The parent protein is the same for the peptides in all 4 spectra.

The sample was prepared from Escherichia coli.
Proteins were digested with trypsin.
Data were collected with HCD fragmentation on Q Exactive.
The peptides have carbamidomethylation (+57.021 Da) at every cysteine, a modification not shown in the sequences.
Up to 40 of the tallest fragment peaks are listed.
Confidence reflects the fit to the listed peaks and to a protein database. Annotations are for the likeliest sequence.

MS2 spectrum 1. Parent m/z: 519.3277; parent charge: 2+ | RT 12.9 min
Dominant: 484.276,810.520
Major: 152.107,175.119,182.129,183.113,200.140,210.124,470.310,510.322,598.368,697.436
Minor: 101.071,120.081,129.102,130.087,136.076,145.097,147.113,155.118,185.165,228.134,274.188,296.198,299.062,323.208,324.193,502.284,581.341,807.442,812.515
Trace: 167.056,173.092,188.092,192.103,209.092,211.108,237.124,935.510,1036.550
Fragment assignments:
- a1, 101.071
- y1, 175.119
- a2, 200.140
- b2-H2O, 210.124
- b2-NH3, 211.108
- b2, 228.134
- y2, 274.188
- int(K(+68.03)V), 296.198
- b3-H2O, 323.208
- b3-NH3, 324.193
- y3, 470.310
- precursor-H2O^2+, 510.322
- y4-NH3, 581.341
- y4, 598.368
- y5, 697.436
- y6, 810.520
Likeliest peptide: QVIVQK(+68.03)VR
Reliability: 99%

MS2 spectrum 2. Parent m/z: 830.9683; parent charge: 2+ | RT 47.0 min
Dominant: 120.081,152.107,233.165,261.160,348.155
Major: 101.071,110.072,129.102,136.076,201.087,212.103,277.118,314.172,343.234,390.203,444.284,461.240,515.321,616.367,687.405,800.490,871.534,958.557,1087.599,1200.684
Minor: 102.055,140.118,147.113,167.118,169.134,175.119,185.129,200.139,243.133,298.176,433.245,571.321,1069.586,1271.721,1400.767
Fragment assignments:
- E immonium, 102.055
- F immonium, 120.081
- y1-H2O, 129.102
- y1, 147.113
- int(AL), 185.129
- int(EA), 201.087
- a2, 233.165
- int(LE), 243.133
- b2, 261.160
- int(FE), 277.118
- int(TK(+68.03)), 298.176
- int(EAL), 314.172
- y2, 343.234
- int(FEA), 348.155
- b3, 390.203
- a4, 433.245
- y3, 444.284
- b4, 461.240
- y4, 515.321
- y5, 616.367
- y6, 687.405
- y7, 800.490
- y8, 871.534
- y9, 958.557
- y10-H2O, 1069.586
- y10, 1087.599
- y11, 1200.684
- y12, 1271.721
- y13, 1400.767
Likeliest peptide: IFEALESALATATK(+68.03)K
Reliability: 90%

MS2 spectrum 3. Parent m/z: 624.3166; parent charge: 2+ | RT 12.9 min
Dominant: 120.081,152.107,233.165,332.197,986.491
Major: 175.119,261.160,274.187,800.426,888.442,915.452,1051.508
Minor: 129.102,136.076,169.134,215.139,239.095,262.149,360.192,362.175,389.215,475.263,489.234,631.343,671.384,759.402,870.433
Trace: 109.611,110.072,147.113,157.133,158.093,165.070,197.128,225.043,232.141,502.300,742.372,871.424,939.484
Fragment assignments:
- Y immonium, 136.076
- y1-NH3, 158.093
- a1, 169.134
- y1, 175.119
- y2, 274.187
- a2, 332.197
- b2, 360.192
- y3, 389.215
- b3, 489.234
- y4, 502.300
- y5, 631.343
- y6-NH3, 742.372
- y6, 759.402
- y7-H2O, 870.433
- y7-NH3, 871.424
- y7, 888.442
- y8, 1051.508
Likeliest peptide: K(+68.03)YEQEIDVR
Reliability: 99%

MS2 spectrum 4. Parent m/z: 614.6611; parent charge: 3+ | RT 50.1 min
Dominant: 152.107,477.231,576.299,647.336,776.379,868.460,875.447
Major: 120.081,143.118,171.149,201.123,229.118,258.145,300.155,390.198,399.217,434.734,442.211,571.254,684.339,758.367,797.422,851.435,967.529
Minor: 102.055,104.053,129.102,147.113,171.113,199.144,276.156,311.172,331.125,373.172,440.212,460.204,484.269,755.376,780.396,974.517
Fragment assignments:
- E immonium, 102.055
- M immonium, 104.053
- y1-H2O, 129.102
- int(AV-CO), 143.118
- y1, 147.113
- int(AV), 171.113
- int(VV-CO), 171.149
- int(VV), 199.144
- int(VE-CO), 201.123
- int(VE), 229.118
- y2-H2O, 258.145
- y2, 276.156
- int(VEA), 300.155
- int(NK(+68.03)), 311.172
- int(SNE), 331.125
- y3-NH3, 373.172
- y3, 390.198
- b6^2+, 399.217
- b7^2+, 434.734
- int(NK(+68.03)E), 440.212
- b3, 442.211
- y4-NH3, 460.204
- y4, 477.231
- b8^2+, 484.269
- b4, 571.254
- y5, 576.299
- y6, 647.336
- b5, 684.339
- y7-H2O, 758.367
- y7, 776.379
- b6-NH3, 780.396
- b6, 797.422
- b7-NH3, 851.435
- b7, 868.460
- y8, 875.447
- b8, 967.529
- y9, 974.517
Likeliest peptide: MNK(+68.03)EILAVVEAVSNEK
Reliability: 99%

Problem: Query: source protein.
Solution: Transcription termination/antitermination protein NusA (nusA, P0AFF8).

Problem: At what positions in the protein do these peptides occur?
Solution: MNKEILAVVEAVSNEK (1-16), IFEALESALATATKK (23-37), KYEQEIDVR (38-46), QVIVQKVR (112-119).

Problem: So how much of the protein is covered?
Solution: The coverage comes to 48 of 495 residues, or 10%.